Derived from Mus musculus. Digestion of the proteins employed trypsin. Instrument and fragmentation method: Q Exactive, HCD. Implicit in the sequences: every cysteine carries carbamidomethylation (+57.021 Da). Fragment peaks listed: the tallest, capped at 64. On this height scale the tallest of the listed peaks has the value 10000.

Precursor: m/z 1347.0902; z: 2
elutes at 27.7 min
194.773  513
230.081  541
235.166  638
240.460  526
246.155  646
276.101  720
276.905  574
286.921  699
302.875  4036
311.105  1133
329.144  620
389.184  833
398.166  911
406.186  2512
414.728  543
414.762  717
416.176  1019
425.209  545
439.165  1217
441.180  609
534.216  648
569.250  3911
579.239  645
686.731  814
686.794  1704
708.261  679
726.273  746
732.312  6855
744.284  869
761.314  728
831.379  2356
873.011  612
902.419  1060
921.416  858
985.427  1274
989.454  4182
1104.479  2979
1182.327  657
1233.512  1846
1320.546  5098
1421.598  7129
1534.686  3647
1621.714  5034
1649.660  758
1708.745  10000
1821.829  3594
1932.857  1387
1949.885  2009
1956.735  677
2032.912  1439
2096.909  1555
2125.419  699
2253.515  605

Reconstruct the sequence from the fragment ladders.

The precursor has m/z 1347.0902 and charge 2+, which gives a neutral mass of 2692.166 Da.

The y series goes from the C-terminus, and its starting value is water plus a proton (19.018):
y2 246.155: +227.137 = a gap consistent with A + R, or L/I + N, or Q + V
y3 406.186: +160.031 = C(+57.02)
y4 569.250: +163.064 = Y
y5 732.312: +163.062 = Y
y6 831.379: +99.067 = V
y7 902.419: +71.040 = A
y8 989.454: +87.035 = S
y9 1104.479: +115.025 = D
y10 1233.512: +129.033 = E
y11 1320.546: +87.034 = S
y12 1421.598: +101.052 = T
y13 1534.686: +113.088 = L/I
y14 1621.714: +87.028 = S
y15 1708.745: +87.031 = S
y16 1821.829: +113.084 = L/I
y17 1949.885: +128.056 = Q
y18 2096.909: +147.024 = M(+15.99)
What is left from the last y ion to MH+: 596.26 = an open gap

The b-ion series, read from the N-terminus, with a start of 1.007 (one proton):
b? 744.284: +743.277 = an open gap
b? 985.427: +241.143 = a gap consistent with L/I + Q

These steps get as far as {596.26}M[+15.9949]QLSSLTSEDSAVYYC{227.137}, leaving the gaps open. Read L as L or I.

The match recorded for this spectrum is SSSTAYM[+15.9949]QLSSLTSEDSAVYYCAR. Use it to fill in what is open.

SSSTAY weighs 596.244, for the gap of 596.26.
AR weighs 227.138, for the gap of 227.137.
The whole peptide comes to 2692.163 Da, against 2692.166 measured.

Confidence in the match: 99%
Assignments: 1708.745 = y(15), 1421.598 = y(12), 732.312 = y(5), 1320.546 = y(11), 1621.714 = y(14), 989.454 = y(8), 569.250 = y(4), 1534.686 = y(13), 1821.829 = y(16), 1104.479 = y(9), 406.186 = y(3), 831.379 = y(6), 1949.885 = y(17), 1233.512 = y(10), 2096.909 = y(18), 2032.912 = y(18)-CH4SO, 1932.857 = y(17)-NH3, 985.427 = b(9), 439.165 = internal-YM[+15.9949]Q, 311.105 = internal-YM[+15.9949], 902.419 = y(7), 416.176 = b(5)-H2O, 744.284 = b(7), 389.184 = internal-M[+15.9949]QL, 726.273 = b(7)-H2O, 276.101 = internal-M[+15.9949]Q, 246.155 = y(2), 579.239 = b(6)-H2O